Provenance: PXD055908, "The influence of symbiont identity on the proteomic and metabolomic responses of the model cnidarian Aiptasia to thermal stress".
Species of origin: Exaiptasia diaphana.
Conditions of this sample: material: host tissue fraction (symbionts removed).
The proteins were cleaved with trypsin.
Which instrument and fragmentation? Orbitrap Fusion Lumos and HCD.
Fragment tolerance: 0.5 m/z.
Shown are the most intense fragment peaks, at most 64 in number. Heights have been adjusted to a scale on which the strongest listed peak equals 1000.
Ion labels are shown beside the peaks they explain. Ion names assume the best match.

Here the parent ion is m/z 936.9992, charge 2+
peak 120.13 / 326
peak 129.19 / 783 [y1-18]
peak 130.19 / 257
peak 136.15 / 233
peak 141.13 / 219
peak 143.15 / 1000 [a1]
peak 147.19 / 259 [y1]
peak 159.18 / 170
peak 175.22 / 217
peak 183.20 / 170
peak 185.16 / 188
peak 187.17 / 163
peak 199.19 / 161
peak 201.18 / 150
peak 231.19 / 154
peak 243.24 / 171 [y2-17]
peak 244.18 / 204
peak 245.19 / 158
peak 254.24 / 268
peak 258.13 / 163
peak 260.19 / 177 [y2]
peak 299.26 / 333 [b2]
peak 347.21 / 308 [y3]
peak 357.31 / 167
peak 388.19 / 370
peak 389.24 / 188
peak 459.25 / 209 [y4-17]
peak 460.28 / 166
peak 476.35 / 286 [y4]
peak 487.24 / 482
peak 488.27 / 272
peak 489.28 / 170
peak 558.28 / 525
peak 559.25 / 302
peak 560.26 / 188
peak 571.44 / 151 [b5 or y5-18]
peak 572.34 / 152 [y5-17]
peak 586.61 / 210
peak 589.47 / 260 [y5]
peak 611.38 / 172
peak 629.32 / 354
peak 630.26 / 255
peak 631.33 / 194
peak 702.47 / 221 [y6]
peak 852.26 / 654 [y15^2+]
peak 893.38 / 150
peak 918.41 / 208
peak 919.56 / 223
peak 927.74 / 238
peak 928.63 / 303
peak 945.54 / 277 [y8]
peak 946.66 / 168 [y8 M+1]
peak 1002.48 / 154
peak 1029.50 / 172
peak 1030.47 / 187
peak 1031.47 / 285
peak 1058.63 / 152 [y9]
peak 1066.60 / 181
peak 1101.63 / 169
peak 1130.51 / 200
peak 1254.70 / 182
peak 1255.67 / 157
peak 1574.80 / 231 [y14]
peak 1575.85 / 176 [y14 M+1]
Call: (+57.02)-LKGTNDELNELLESLK (prob. 0.70)
Observed mass: 1871.984 Da